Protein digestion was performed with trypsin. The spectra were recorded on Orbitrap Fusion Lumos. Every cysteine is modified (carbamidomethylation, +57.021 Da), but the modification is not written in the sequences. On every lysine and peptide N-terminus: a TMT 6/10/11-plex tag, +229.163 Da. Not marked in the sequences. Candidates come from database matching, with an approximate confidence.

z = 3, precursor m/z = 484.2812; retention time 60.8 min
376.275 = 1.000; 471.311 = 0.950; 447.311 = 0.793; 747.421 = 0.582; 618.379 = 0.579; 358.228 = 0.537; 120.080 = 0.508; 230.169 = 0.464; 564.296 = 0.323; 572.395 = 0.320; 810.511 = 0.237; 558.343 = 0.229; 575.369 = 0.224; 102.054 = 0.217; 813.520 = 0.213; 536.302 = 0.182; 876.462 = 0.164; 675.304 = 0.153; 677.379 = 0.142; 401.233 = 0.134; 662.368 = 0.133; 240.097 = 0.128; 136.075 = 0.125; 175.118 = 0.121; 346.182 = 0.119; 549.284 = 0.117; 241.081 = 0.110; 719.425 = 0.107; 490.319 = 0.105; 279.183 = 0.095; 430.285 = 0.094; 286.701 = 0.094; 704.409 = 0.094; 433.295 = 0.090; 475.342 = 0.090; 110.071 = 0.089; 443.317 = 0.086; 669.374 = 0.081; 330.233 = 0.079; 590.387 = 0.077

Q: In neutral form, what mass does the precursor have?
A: 1449.822 Da, i.e. (m/z − 1.00728) × 3.

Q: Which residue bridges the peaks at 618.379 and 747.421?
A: Subtraction gives 129.042, which matches the residue mass of glutamate (E) (129.043).

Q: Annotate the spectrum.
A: y1 (376.275), b2 (471.311), y2 (447.311), b4 (747.421), b3 (618.379), b1 (358.228), Imm-F (120.080), whole tag (230.169), y3-NH3 (558.343), y3 (575.369), Imm-E (102.054), b5 (876.462), a4 (719.425), y2-NH3 (430.285), y4 (704.409), a2 (443.317), a1 (330.233), a3 (590.387)

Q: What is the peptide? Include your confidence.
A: QLFEEQAK
Conf.: 99%

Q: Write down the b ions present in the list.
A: b1, b2, b3, b4 and b5.

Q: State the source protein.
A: Lysine--tRNA ligase (KARS1, A0ABI7W7T6), residues 538 to 545.